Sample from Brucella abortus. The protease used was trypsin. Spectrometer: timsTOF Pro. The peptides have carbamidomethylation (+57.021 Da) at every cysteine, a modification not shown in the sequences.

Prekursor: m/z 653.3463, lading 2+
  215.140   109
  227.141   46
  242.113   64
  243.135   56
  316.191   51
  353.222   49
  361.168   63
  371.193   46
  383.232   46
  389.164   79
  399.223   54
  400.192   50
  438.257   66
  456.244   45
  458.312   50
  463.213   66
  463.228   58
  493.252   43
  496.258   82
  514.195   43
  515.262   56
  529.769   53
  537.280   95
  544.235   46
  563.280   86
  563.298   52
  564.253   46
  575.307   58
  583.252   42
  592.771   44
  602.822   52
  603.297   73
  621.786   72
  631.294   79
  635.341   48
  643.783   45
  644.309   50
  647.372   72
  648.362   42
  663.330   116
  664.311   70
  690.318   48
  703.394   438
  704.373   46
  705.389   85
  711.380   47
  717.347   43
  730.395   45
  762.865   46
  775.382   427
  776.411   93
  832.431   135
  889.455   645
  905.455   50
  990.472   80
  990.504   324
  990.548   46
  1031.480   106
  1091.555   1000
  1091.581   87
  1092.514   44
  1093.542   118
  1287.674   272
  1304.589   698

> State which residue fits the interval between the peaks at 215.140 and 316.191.
Observed difference: 101.051. Matching residue: threonine (T). Residue mass: 101.048.

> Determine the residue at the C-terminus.
Residue: arginine (R).

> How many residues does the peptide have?
Its length is 13 residues.

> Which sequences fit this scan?
TITTGEGGMVLAR
Match confidence: 0.99

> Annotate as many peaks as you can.
458.31 [y4], 703.39 [y7], 832.43 [y8], 889.46 [y9], 990.50 [y10], 1091.56 [y11], 602.82 [y12²⁺], 215.14 [b2], 316.19 [b3], 603.30 [b6], 717.35 [b8], 537.28 [y11-H2O²⁺], 399.22 [b4-H2O], 456.24 [b5-H2O], 575.31 [a6]

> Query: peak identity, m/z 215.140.
You are looking at b2 at m/z 215.140, which corresponds to the first 2 residues (TI), charge 1+.

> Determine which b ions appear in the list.
b2, b3, b6 and b8.